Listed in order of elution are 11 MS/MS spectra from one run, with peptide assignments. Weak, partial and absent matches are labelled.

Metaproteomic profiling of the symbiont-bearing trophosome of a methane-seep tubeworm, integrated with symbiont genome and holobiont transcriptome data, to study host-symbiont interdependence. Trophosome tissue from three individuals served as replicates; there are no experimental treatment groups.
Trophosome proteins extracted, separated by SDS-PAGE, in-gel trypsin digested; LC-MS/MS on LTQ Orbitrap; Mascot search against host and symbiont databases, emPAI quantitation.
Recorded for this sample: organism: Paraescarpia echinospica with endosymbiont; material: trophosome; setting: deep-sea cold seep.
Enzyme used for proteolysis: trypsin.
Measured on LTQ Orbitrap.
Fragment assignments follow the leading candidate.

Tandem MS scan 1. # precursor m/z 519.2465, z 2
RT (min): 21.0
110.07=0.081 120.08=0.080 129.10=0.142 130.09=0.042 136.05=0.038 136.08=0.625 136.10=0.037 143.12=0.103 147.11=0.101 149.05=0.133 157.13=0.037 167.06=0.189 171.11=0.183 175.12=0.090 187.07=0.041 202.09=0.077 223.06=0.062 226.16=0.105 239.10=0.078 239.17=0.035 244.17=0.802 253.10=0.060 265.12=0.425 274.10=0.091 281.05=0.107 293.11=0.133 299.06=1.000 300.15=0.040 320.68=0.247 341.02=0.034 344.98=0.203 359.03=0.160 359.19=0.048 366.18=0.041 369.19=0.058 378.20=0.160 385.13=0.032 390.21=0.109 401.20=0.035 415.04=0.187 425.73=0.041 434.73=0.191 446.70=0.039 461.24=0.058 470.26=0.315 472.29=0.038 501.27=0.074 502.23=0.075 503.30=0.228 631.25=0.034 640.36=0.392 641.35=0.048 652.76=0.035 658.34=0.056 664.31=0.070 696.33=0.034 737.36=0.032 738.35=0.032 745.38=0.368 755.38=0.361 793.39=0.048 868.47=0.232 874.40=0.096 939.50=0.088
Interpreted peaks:
147.11  y1
244.17  y2
359.19  y3
658.34  y6
745.38  y7
874.40  y8
293.11  b2
129.10  y1-H2O
130.09  y1-NH3
265.12  a2
274.10  int(ESG)
136.08  Y immonium
Likeliest peptide: YESGELDPK
Certainty: very likely
Modified residues: none
Error: +6.9 ppm
Bonds covered: 6 of 8

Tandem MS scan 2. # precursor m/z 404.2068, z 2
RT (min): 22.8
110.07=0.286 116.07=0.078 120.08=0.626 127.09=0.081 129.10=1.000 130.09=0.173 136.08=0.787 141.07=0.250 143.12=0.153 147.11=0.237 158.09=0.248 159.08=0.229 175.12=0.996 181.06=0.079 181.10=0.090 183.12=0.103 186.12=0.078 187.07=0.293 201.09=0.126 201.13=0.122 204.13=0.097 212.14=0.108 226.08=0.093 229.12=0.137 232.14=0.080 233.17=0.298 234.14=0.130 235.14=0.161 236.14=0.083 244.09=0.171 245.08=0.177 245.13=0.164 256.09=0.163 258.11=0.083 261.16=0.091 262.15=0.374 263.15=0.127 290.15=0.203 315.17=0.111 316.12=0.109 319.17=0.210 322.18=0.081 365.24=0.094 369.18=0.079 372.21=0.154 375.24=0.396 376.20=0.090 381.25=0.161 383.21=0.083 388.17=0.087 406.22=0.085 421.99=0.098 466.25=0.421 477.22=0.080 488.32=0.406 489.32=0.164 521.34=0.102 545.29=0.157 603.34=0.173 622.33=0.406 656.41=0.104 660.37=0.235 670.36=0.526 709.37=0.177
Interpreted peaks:
175.12  y1
262.15  y2
375.24  y3
488.32  y4
603.34  y5
660.37  y6
158.09  y1-NH3
245.13  y2-NH3
322.18  y6-NH3^2+
141.07  b2-CH4SO
256.09  b3-CH4SO
369.18  b4-CH4SO
372.21  parent-CH4SO^2+
Likeliest peptide: M(ox)GDLLSR
Certainty: very likely
Modified residues: oxidation on M1
Error: +4.2 ppm
Bonds covered: 6 of 6

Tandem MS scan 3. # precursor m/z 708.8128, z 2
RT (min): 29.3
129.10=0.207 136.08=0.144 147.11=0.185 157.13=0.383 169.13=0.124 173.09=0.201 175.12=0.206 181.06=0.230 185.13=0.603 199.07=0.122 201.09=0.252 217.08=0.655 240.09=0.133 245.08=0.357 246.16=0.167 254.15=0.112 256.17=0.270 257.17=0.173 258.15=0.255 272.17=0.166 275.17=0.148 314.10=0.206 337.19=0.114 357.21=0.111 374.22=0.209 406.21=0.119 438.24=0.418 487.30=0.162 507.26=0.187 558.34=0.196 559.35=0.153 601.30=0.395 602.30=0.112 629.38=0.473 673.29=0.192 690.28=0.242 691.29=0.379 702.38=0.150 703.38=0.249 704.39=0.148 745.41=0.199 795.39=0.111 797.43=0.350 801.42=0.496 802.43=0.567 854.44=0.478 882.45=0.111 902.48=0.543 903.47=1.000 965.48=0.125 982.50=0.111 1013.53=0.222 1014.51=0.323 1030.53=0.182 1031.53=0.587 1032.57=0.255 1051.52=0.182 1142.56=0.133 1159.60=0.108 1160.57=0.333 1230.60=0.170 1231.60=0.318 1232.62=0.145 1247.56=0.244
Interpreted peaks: no assignments
Likeliest peptide: none found

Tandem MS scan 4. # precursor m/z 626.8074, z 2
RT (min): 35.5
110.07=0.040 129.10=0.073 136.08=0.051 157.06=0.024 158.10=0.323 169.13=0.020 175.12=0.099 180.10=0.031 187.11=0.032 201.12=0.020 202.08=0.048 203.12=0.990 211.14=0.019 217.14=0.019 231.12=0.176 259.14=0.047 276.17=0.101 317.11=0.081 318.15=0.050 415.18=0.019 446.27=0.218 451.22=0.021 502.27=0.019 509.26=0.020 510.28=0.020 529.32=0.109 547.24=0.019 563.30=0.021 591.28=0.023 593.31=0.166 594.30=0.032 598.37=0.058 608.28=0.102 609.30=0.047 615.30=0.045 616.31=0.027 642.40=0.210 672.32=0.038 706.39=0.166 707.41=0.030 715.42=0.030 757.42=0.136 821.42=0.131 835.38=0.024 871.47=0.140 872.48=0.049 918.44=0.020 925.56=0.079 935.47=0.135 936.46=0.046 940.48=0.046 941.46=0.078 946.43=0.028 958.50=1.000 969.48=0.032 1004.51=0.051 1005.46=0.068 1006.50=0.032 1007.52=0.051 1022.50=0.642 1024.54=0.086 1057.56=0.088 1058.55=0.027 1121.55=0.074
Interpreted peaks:
175.12  y1
276.17  y2
446.27  y4
593.31  y5
706.39  y6
821.42  y7
935.47  y8
1022.50  y9
231.12  b2
318.15  b3
259.14  y2-NH3
642.40  y6-CH4SO
757.42  y7-CH4SO
871.47  y8-CH4SO
918.44  y8-NH3
958.50  y9-CH4SO
1005.46  y9-NH3
1057.56  y10-CH4SO
203.12  a2
187.11  int(VS)
202.08  int(SN)
317.11  int(SND)
Likeliest peptide: MVSNDLM(ox)GITR
Certainty: near certain
Modified residues: oxidation on M7
Error: +4.1 ppm
Bonds covered: 8 of 10

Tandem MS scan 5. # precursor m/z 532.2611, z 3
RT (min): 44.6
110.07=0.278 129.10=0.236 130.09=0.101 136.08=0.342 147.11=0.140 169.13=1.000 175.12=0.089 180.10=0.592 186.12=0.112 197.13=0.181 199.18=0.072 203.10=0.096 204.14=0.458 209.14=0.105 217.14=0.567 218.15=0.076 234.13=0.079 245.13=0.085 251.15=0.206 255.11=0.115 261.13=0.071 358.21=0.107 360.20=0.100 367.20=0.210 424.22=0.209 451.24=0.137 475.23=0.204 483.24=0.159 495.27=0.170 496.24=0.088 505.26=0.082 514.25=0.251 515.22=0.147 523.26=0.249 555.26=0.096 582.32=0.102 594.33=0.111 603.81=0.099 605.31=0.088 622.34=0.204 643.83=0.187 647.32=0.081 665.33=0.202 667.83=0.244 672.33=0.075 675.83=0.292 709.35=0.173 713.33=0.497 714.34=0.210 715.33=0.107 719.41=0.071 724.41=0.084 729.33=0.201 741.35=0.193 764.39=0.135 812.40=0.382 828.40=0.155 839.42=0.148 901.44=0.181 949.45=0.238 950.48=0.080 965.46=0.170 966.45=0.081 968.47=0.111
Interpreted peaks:
147.11  y1
204.14  y2
367.20  y3
424.22  y4
555.26  y5
713.33  y7
812.40  y8
949.45  y9
475.23  y9^2+
667.83  y14^2+
741.35  y15^2+
261.13  b2
129.10  y1-H2O
130.09  y1-NH3
186.12  y2-H2O
523.26  y10-NH3^2+
709.35  y15-CH4SO^2+
197.13  b2-CH4SO
110.07  H immonium
136.08  Y immonium
Likeliest peptide: LM(ox)GASGIHVGTMGYGK
Certainty: likely
Runners-up: LMGASGIHVGTM(ox)GYGK [long shot]; LMGASGIH(ox)VGTMGYGK [long shot]
The fragments leave the site open.

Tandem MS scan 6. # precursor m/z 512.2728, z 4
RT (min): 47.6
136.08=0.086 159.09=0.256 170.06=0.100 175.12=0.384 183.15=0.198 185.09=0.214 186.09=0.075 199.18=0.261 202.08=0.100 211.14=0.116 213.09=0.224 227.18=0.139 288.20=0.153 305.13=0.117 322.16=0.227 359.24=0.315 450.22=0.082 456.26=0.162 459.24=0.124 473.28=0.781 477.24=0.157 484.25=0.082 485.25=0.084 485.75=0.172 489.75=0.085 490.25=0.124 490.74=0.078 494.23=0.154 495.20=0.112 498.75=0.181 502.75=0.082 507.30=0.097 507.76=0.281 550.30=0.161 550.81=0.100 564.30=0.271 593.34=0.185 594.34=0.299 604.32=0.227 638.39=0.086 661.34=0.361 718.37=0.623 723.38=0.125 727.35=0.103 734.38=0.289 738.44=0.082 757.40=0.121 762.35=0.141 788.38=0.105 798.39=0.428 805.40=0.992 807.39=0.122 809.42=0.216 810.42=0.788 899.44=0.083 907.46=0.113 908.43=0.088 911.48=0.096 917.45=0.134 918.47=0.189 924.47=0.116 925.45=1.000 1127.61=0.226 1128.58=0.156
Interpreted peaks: no assignments
Likeliest peptide: no confident match

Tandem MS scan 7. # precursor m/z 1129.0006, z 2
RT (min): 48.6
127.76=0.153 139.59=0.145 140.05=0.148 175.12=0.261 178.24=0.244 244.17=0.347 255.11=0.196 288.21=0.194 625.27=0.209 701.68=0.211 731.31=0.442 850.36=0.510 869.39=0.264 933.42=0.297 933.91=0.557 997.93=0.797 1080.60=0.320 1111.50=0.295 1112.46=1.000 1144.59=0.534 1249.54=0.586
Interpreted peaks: no assignments
Likeliest peptide: not identified

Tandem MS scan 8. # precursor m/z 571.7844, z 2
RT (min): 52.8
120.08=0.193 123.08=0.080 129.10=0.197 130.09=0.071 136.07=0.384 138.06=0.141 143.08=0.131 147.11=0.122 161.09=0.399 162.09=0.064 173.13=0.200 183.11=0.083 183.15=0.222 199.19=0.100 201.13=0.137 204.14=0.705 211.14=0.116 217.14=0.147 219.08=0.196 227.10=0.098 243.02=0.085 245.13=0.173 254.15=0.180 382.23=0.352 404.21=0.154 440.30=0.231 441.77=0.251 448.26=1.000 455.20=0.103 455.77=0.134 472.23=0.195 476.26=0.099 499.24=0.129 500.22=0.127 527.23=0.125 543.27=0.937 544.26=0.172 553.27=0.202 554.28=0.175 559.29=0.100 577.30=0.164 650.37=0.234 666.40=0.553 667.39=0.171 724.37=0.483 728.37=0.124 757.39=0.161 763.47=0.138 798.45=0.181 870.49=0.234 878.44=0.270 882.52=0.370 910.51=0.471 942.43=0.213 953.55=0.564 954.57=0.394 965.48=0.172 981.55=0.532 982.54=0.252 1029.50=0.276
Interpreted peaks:
147.11  y1
204.14  y2
448.26  y4
577.30  y5
724.37  y6
942.43  y8
201.13  b2
129.10  y1-H2O
130.09  y1-NH3
559.29  y5-H2O
878.44  y8-CH4SO
965.48  y9-CH4SO
183.11  b2-H2O
254.15  b3-H2O
173.13  a2
120.08  F immonium
Likeliest peptide: LSAM(ox)FEPFGK
Certainty: very likely
Modified residues: oxidation on M4
Error: +5.7 ppm
Bonds covered: 6 of 9

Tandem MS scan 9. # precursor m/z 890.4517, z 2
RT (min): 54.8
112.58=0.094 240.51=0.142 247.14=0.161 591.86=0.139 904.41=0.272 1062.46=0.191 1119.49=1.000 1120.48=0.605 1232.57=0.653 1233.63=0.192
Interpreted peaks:
904.41  y8
1119.49  y11
1232.57  y12
247.14  b2
Likeliest peptide: VFSTLIGSAASAENQER
Certainty: very likely
Modified residues: none
Error: +5.0 ppm
Bonds covered: 4 of 16

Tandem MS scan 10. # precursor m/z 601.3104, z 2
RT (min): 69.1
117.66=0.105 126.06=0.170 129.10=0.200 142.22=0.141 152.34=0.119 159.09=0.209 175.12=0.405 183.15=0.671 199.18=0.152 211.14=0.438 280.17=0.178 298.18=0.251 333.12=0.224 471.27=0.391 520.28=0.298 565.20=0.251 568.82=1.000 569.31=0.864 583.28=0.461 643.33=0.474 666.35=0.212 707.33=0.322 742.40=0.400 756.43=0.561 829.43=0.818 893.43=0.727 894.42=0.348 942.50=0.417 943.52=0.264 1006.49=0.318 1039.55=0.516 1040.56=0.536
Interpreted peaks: no assignments
Likeliest peptide: no peptide assigned

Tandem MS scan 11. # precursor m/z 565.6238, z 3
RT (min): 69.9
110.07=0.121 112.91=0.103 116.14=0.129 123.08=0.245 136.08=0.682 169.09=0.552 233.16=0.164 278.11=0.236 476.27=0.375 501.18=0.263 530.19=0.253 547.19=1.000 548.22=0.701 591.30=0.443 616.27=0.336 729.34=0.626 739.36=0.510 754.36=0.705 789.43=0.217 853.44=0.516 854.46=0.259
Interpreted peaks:
476.27  y4
591.30  y5
754.36  y6
853.44  y7
616.27  b6
729.34  b7
136.08  Y immonium
Likeliest peptide: DKGEDALIVYDDLTK
Certainty: very likely
Modified residues: none
Error: +5.0 ppm
Bonds covered: 6 of 14